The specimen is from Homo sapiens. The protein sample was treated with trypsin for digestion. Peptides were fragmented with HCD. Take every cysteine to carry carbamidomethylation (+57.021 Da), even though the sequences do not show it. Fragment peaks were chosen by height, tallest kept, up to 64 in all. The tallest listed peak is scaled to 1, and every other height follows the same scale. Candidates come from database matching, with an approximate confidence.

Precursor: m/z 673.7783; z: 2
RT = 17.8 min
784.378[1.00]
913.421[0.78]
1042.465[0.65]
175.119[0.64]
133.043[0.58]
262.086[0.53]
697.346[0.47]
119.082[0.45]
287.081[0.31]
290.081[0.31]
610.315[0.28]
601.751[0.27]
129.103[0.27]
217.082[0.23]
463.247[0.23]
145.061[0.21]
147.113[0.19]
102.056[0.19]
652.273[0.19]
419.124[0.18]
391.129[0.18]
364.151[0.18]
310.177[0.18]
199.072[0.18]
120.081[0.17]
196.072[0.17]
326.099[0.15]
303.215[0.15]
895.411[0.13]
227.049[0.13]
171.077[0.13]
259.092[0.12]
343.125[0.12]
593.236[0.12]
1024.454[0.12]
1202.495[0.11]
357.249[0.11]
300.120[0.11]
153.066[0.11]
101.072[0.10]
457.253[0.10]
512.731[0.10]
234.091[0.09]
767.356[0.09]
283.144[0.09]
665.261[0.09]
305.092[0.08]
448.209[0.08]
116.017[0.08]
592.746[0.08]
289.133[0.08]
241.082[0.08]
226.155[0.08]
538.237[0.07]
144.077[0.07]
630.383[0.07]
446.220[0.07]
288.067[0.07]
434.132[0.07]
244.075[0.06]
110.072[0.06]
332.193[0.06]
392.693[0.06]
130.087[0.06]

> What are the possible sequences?
(carb)-TCEESSFCKR, probability 0.99

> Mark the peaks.
102.056 is imm E; 120.081 is imm F; 133.043 is imm C(cam); 145.061 is b(1); 175.119 is y(1); 199.072 is int ES-H2O; 217.082 is int ES; 241.082 is int EE-H2O; 259.092 is int EE; 262.086 is int CE-CO; 287.081 is b(2)-H2O; 289.133 is int CK; 290.081 is int CE; 303.215 is y(2); 305.092 is b(2); 392.693 is y(6)++; 419.124 is int CEE; 434.132 is b(3); 446.220 is y(3)-NH3; 448.209 is y(7)-H2O++; 463.247 is y(3); 512.731 is y(8)-H2O++; 592.746 is y(9)-H2O++; 593.236 is y(9)-NH3++; 601.751 is y(9)++; 610.315 is y(4); 665.261 is p-NH3++; 697.346 is y(5); 767.356 is y(6)-NH3; 784.378 is y(6); 895.411 is y(7)-H2O; 913.421 is y(7); 1024.454 is y(8)-H2O; 1042.465 is y(8); 1202.495 is y(9)

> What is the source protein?
Neutral alpha-glucosidase AB (GANAB, Q14697), residues 40 to 49.

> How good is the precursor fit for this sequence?
The calculated m/z equals 673.7768; accordingly, the error equals +2.2 ppm.

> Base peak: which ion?
Peak at m/z 784.378, assigned y(6): the last 6 residues (SSFCKR), charge 1+.